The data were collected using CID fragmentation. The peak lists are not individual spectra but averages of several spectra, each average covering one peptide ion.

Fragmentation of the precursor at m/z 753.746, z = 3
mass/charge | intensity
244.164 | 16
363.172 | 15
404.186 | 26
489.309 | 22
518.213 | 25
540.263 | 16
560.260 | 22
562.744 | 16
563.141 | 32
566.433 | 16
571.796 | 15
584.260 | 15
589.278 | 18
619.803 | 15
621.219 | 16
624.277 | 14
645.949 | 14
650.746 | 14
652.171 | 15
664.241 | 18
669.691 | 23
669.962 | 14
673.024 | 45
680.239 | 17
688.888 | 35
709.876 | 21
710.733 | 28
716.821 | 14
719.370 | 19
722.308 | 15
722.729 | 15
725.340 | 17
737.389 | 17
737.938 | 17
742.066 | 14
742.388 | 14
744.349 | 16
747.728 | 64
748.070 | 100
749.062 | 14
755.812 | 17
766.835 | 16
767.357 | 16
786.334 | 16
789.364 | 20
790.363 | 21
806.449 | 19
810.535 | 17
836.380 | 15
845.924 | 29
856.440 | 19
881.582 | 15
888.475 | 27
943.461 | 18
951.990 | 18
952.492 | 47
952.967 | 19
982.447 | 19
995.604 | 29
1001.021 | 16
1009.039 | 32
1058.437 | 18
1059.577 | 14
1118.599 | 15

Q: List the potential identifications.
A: {"ELQNYHVGSHVNAQLVLLPK": 0.99}

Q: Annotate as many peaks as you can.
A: 748.070 is prec-NH3³⁺, 747.728 is prec-H2O³⁺, 673.024 is y18³⁺, 1009.039 is y18²⁺, 845.924 is b15²⁺, 995.604 is y9, 710.733 is y19³⁺, 789.364 is b14²⁺, 806.449 is y15²⁺, 951.990 is b17²⁺, 943.461 is b17-NH3²⁺, 737.938 is y14²⁺, 725.340 is b13²⁺, 810.535 is y7, 244.164 is y2, 767.357 is b6-H2O, 881.582 is y8, 624.277 is b11-NH3²⁺, 716.821 is b13-NH3²⁺